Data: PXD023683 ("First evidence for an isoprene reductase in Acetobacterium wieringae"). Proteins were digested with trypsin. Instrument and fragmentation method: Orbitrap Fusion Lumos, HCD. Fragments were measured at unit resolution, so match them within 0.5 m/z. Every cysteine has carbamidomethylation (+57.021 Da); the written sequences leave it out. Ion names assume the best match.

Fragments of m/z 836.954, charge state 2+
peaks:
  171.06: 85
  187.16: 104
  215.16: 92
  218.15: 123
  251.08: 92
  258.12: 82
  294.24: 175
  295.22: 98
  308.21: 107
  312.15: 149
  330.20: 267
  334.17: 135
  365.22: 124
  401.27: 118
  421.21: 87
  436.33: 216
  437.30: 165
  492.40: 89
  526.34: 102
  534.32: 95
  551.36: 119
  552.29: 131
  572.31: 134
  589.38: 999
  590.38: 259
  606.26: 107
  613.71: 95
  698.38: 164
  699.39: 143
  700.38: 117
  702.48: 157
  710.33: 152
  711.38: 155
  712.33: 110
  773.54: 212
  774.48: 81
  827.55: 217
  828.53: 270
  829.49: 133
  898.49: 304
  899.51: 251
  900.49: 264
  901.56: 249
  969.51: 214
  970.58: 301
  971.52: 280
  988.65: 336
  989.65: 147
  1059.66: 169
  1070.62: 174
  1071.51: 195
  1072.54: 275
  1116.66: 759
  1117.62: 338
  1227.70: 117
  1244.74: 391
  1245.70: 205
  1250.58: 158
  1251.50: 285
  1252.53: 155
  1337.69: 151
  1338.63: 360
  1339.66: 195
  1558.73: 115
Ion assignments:
y4	492.40
y5	589.38
y6	702.48
y7	773.54
y8	901.56
y9	988.65
y10	1059.66
y11	1116.66
y12	1244.74
b2	215.16
b3	330.20
b9	900.49
y5-17	572.31
y9-18	970.58
y12-17	1227.70
b3-18	312.15
a2	187.16
a4	401.27
y5 13C	590.38
y7 13C	774.48
y9 13C	989.65
y11 13C	1117.62
y12 13C	1245.70
Interpretation: LTDVQGASQAIPGFLR 99%
Modified residues: none
Intensity explained: 47%
Bonds covered: 11 of 15
Measured neutral mass: 1671.893 Da